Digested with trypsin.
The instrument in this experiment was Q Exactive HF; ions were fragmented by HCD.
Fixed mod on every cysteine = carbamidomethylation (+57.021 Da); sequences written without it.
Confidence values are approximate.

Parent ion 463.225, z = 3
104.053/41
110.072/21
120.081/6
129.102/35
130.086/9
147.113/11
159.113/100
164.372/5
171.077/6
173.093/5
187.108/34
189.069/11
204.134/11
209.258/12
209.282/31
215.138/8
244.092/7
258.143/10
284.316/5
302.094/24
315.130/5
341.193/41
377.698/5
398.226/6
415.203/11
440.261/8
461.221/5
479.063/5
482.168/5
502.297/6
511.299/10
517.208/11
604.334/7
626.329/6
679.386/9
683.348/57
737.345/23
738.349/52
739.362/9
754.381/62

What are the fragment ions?
104.053	immonium M
110.072	immonium H
129.102	y1-18
130.086	y1-17
147.113	y1
173.093	internal-AT
187.108	y2-17
189.069	b2
204.134	y2
244.092	internal-AGD
258.143	internal-SVA
315.130	internal-AGDA
341.193	y3
377.698	y8^2
440.261	y4
511.299	y5
517.208	b6-18
626.329	y6
683.348	y7
754.381	y8

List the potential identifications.
MGATSSVAGDAVHGK
Match confidence: 0.99
Runners-up: -

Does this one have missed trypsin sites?
No missed cleavages.

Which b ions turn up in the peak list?
b2.

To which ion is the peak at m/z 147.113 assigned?
Ion: y1. m/z: 147.113. Corresponds to the last residue (K), charge 1+.